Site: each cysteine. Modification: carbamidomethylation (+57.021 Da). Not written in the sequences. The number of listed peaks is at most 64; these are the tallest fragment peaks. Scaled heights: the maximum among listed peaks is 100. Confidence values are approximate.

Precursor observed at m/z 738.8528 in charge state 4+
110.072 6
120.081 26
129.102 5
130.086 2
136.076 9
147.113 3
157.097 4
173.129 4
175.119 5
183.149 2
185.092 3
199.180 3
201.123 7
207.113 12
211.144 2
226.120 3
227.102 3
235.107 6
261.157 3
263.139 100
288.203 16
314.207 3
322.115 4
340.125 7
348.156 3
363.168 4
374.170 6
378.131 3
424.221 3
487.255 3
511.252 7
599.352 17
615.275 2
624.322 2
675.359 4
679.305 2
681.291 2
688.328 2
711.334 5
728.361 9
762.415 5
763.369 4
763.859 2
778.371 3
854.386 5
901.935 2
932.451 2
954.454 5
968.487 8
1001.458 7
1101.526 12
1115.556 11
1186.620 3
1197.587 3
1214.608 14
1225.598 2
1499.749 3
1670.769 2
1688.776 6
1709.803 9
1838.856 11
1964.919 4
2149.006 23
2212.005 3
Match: N[Deamidated]SHPIEVPVGHPSEIDEIFDDISYNK
Posterior probability: 0.85
Runners-up: another sequence or form - 0.15
Calculated mass: 2951.3825 Da
Precursor mass error: -0.1 ppm
Explained intensity: 26%
Bonds covered: 11 of 25
Neutral mass: 2951.382 Da
Peak annotations:
m/z 110.072: imm. H
m/z 120.081: imm. F
m/z 129.102: y1-18
m/z 130.086: y1-17
m/z 136.076: imm. Y
m/z 147.113: y1
m/z 261.157: y2
m/z 322.115: b3-18
m/z 340.125: b3
m/z 378.131: internal FDD
m/z 424.221: y3
m/z 511.252: y4
m/z 624.322: b12-18^2+
m/z 679.305: b6
m/z 778.371: b7
m/z 854.386: y7
m/z 1001.458: y8
m/z 1709.803: b16
m/z 1838.856: b17

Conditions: Organisms in this study: Spodoptera frugiperda and Trichoplusia ni. Conditions of this sample: strain: Sf21; material: cells; extract: tryptic peptides, high pH reversed-phase prefractionated; method: MaxQuant Andromeda peak list, HCD FTMS. Proteolysis: trypsin. Where isotope peaks gave a fragment's charge, it was converted to its singly charged m/z.